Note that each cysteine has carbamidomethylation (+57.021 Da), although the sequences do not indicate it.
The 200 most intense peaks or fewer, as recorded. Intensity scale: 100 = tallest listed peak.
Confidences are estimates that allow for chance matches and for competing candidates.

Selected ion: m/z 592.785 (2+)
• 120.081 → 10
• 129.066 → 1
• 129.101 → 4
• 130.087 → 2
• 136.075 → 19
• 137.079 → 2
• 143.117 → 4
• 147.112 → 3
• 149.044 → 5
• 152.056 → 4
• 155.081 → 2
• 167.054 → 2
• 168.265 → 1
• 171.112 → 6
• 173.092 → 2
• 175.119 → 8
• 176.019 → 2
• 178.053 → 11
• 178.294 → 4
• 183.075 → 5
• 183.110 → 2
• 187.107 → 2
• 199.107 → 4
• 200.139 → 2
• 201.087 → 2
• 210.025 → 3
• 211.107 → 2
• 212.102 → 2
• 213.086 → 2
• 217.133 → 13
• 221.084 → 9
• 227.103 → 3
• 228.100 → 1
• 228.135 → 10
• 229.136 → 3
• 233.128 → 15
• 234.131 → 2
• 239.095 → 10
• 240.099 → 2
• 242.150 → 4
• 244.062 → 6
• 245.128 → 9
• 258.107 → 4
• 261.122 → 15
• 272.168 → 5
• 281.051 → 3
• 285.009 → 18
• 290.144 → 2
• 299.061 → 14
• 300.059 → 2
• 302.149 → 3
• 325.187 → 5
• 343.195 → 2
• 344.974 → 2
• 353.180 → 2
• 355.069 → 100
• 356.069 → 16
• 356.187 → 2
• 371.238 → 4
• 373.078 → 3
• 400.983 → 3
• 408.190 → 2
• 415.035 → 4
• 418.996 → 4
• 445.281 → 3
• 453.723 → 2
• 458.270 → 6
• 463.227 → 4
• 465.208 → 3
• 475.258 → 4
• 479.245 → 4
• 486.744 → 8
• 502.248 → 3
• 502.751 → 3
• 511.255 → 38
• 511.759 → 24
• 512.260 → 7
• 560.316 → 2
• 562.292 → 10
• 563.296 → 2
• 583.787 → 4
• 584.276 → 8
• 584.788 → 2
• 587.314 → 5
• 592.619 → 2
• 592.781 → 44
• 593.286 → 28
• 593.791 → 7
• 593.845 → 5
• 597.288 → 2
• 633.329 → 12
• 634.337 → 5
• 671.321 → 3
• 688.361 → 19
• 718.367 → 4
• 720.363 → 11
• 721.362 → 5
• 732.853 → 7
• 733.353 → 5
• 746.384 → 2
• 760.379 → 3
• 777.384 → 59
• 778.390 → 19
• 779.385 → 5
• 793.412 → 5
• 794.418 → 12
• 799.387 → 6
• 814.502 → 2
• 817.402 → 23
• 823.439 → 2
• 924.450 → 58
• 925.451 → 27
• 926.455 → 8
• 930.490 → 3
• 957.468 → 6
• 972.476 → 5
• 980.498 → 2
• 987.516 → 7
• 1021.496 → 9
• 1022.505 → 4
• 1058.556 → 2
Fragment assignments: 175.119 is y_1 | 475.258 is y_4 | 562.292 is y_5 | 633.329 is y_6 | 720.363 is y_7 | 777.384 is y_8 | 924.450 is y_9 | 1021.496 is y_10 | 511.255 is y_10++ | 261.122 is b_2 | 408.190 is b_3 | 465.208 is b_4 | 453.723 is y_9-H2O++ | 502.248 is y_10-H2O++ | 233.128 is a_2 | 583.787 is precursor-H2O++ | 584.276 is precursor-NH3++ | 302.149 is internal-PFG | 120.081 is imm(F) | 136.075 is imm(Y) | 137.079 is imm(Y) 13C | 234.131 is a_2 13C | 502.751 is y_10-H2O++ 13C | 511.759 is y_10++ 13C | 512.260 is y_10++ 13C2 | 563.296 is y_5 13C | 634.337 is y_6 13C | 721.362 is y_7 13C | 778.390 is y_8 13C | 925.451 is y_9 13C | 926.455 is y_9 13C2 | 1022.505 is y_10 13C
Sequence: YPFGSASAQTR (firm)
Calculated monoisotopic mass: 1183.5622 Da
Explained intensity: 40%
Bond coverage: 8 of 10

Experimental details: Digestion: trypsin. Mass spectrometer: LTQ Orbitrap Elite. Fragmentation method: HCD.